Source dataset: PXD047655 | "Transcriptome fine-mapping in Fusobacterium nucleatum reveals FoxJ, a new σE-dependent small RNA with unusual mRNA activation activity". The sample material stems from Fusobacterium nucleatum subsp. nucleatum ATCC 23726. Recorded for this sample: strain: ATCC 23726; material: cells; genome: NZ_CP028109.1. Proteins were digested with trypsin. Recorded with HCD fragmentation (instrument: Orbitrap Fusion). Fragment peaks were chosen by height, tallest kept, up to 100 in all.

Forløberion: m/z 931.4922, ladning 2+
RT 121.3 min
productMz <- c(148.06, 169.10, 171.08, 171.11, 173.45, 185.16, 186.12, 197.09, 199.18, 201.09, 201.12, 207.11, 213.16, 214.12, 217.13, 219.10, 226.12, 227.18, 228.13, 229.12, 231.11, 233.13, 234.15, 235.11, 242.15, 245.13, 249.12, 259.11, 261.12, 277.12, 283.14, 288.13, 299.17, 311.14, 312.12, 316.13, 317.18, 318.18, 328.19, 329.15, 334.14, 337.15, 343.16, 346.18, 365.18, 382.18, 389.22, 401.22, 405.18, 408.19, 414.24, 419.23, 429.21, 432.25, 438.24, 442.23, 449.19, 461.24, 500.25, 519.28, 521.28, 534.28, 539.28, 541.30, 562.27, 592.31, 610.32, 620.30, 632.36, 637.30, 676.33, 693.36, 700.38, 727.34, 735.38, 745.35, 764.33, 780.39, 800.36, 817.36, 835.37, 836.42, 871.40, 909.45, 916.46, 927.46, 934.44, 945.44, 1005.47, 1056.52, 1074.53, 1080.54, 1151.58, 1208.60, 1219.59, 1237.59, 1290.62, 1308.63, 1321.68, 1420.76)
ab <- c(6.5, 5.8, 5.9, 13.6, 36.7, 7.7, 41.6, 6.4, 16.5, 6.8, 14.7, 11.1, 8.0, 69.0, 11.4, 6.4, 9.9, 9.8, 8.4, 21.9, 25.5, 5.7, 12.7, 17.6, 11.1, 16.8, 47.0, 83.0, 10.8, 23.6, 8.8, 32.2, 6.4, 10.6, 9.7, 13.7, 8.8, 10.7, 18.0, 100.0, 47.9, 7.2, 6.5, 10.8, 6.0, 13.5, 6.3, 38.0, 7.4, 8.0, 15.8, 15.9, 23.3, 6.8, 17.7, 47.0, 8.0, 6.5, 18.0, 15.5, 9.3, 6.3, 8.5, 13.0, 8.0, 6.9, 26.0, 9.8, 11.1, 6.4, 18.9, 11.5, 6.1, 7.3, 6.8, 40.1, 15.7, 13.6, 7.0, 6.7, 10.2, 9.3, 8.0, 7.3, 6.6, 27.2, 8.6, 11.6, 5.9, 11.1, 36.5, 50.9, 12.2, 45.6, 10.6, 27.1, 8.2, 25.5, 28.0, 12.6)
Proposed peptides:
1. NVDIVIGAPFTCLSDAVK [0.99]
Calculated monoisotopic mass: 1860.9655 Da | Precursor mass error: +2.3 ppm | Matched intensity: 34% | Bond coverage: 12 of 17 | Source protein: Triosephosphate isomerase (tpiA, Q8RDX7) | Protein positions: 35-52 | Taxon: Fusobacterium nucleatum | Neutral mass: 1860.970 Da | Order not shown by the fragments: N1-V2, P9-F10, D15-K18
Peak assignments:
| m/z | ion |
|---|---|
| 329.15 | b3 |
| 214.12 | b2 |
| 1080.54 | y10 |
| 442.23 | b4 |
| 1208.60 | y12 |
| 186.12 | a2 |
| 1321.68 | y13 |
| 328.19 | int VDI |
| 414.24 | y4-H2O |
| 519.28 | y5 |
| 541.30 | b5 |
| 1420.76 | y14 |
| 1151.58 | y11 |
| 632.36 | y6 |
| 242.15 | int IGA |
| 346.18 | int PFT |
| 311.14 | b3-H2O |
| 226.12 | int GAP |
| 312.12 | b3-NH3 |
| 836.42 | y8 |
| 449.19 | int PFTC |
| 562.27 | int PFTCL |
| 432.25 | y4 |
| 735.38 | y7 |
| 197.09 | b2-NH3 |